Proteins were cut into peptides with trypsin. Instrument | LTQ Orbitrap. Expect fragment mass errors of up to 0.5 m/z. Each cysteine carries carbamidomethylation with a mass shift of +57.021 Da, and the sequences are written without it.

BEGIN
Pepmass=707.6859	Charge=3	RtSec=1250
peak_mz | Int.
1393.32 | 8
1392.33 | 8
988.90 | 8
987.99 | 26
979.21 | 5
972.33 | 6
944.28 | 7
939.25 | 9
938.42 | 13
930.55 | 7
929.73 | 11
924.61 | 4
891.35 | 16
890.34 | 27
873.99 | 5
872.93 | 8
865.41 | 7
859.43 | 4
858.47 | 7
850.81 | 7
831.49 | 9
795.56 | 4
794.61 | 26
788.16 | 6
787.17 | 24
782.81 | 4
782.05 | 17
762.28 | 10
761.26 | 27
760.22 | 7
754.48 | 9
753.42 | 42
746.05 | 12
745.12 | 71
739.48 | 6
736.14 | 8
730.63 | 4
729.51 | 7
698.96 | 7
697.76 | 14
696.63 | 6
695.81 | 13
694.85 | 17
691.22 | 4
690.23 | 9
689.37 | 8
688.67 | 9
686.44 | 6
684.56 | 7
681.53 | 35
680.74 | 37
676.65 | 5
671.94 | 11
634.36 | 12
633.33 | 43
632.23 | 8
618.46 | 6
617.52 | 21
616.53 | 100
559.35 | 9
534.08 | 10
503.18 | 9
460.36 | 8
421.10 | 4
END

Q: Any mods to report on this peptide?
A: Yes, this peptide carries oxidation on M11.

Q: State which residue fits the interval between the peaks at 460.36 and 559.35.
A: The gap comes to 98.99. The residue that fits is valine (V), residue mass 99.07.

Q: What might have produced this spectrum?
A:
#1 AYGELVQEPEM(ox)ELGVDVVK [near certain, 99%]

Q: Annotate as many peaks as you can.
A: 421.10 = b4, 460.36 = y4, 503.18 = y9^2, 534.08 = b5, 559.35 = y5, 616.53 = y11^2 or y6, 632.23 = b11^2, 633.33 = b6, 634.36 = b6 13C, 671.94 = y12-H2O^2, 680.74 = y12^2, 729.51 = y7, 730.63 = y7 13C, 745.12 = y13^2, 753.42 = b13^2, 761.26 = b7, 762.28 = b7 13C, 782.05 = b14^2, 794.61 = y14^2, 831.49 = b15^2, 850.81 = y15^2, 858.47 = y8, 859.43 = y8 13C, 890.34 = b8, 891.35 = b8 13C, 938.42 = b17^2, 987.99 = b18^2, 1392.33 = b12, 1393.32 = b12 13C

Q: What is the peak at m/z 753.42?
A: Ion: b13^2. m/z: 753.42. Corresponds to the first 13 residues (AYGELVQEPEMEL), charge 2+.

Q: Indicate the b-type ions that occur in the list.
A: b4, b5, b6, b7, b8, b11, b12, b13, b14, b15, b17 and b18.